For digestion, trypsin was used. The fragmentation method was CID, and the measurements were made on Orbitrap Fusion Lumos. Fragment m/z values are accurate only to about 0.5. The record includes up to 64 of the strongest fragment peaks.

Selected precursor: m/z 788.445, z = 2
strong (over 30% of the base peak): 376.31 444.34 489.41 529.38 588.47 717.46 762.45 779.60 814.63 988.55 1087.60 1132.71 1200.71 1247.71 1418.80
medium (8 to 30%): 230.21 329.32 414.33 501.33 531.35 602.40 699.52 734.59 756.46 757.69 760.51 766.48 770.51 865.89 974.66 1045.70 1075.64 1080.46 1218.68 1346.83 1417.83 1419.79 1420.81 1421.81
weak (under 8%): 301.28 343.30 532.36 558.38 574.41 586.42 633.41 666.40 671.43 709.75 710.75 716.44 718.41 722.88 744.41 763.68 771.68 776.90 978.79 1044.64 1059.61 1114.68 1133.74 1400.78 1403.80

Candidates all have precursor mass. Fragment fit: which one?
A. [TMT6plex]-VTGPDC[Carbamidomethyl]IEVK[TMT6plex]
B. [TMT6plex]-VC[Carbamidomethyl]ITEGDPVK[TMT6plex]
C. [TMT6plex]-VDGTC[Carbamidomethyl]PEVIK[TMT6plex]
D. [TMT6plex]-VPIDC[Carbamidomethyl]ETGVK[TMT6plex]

C fits best.

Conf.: 99%
Annotation: 301.28: a1 | 329.32: b1 | 376.31: y1 | 444.34: b2 | 489.41: y2 | 501.33: b3 | 574.41: a4 | 588.47: y3 | 602.40: b4 | 699.52: y4-H2O | 717.46: y4 | 718.41: y4 M+1 | 744.41: b5-H2O | 762.45: b5 | 779.60: prec-H2O^2 | 814.63: y5 | 974.66: y6 | 988.55: b7 | 1059.61: a8 | 1075.64: y7 | 1087.60: b8 | 1114.68: y8-H2O | 1132.71: y8 | 1133.74: y8 M+1 | 1200.71: b9 | 1247.71: y9